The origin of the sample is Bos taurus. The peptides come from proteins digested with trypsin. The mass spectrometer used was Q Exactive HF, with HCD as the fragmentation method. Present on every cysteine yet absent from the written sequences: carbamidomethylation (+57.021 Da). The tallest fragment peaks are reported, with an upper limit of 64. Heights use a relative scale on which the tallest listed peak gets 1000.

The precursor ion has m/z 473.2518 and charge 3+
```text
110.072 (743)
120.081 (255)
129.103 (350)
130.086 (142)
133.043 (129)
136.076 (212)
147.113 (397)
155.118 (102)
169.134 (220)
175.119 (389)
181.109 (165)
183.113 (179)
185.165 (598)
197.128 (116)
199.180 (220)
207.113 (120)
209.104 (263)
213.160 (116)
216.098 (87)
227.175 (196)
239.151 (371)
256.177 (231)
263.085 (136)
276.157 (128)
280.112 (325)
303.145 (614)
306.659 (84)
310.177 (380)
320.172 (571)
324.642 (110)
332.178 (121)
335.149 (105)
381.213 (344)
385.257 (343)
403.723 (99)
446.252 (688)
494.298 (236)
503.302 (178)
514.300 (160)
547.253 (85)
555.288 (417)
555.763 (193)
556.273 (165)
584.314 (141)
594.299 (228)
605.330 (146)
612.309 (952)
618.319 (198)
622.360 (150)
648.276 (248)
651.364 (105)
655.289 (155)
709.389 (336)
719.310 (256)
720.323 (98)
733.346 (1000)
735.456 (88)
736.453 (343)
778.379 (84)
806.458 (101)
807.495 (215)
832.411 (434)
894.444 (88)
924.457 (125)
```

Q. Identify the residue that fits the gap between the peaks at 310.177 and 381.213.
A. The spacing comes out at 71.036. That corresponds to alanine (A), residue mass 71.037.

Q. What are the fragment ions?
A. 120.081 b2-NH3++ | 129.103 y1-H2O+ | 130.086 y1-NH3+ | 136.076 imm Y | 147.113 y1+ | 239.151 b2-NH3+ | 256.177 b2+ | 306.659 b6++ | 310.177 y2+ | 381.213 y3+ | 403.723 y7++ | 494.298 y4+ | 555.288 b5+ | 584.314 a6+ | 594.299 b6-H2O+ | 605.330 y5-NH3+ | 612.309 b6+ | 622.360 y5+ | 709.389 y6+ | 778.379 b8-H2O+ | 924.457 b9+

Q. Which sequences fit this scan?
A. VRPSDGPSQIAYK, secure

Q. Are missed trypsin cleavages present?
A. No.

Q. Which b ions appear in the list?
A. b2, b5, b6 and b9.

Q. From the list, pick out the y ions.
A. y1, y2, y3, y4, y5, y6 and y7.

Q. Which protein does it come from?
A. Envoplakin (EVPL, E1B9N6), residues 768 to 780.